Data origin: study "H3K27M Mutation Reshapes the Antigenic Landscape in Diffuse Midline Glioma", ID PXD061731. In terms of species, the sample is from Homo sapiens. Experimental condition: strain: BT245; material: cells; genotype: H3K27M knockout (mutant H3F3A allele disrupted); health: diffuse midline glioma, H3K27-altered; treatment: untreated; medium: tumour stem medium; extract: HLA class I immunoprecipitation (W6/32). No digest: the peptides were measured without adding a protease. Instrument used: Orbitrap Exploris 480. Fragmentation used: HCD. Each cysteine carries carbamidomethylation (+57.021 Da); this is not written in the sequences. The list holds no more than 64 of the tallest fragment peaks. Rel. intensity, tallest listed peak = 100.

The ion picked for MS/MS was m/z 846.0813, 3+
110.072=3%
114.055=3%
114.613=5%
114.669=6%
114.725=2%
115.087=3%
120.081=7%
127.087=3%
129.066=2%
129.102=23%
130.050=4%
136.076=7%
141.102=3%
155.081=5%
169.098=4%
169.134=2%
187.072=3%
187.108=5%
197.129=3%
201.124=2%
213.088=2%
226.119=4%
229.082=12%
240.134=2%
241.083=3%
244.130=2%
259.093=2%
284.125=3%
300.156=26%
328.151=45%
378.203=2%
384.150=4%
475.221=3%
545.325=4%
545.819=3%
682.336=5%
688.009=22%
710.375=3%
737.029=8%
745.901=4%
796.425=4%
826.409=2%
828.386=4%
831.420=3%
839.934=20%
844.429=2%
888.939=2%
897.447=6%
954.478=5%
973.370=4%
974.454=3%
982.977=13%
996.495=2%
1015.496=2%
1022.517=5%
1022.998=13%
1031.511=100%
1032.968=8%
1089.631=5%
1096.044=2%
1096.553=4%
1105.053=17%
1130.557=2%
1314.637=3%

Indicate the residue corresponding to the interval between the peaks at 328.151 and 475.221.
Gap 147.070: phenylalanine (F), residue mass 147.068.

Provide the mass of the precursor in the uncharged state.
2535.222 Da. Working: subtract the proton mass 1.00728 from the m/z, then multiply by 3.

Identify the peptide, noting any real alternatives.
* (+42.01)-ADVFPGNDSTASQDVANRFARKGA 0.99

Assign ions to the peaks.
114.055 is b1, 120.081 is imm. F, 127.087 is internal PG-CO, 129.066 is y2-H2O, 155.081 is internal PG, 229.082 is b2, 300.156 is a3, 328.151 is b3, 384.150 is internal PGND, 475.221 is b4, 545.325 is y10^2, 710.375 is y13^2, 737.029 is y21^3, 745.901 is y14^2, 796.425 is y15^2, 831.420 is y16-NH3^2, 839.934 is y16^2, 888.939 is y17-NH3^2, 897.447 is y17^2, 954.478 is y18^2, 974.454 is y19-NH3^2, 982.977 is y19^2, 1022.517 is y20-H2O^2, 1022.998 is y20-NH3^2, 1031.511 is y20^2, 1089.631 is y10, 1096.044 is y21-H2O^2, 1096.553 is y21-H2O^2 isotope, 1105.053 is y21^2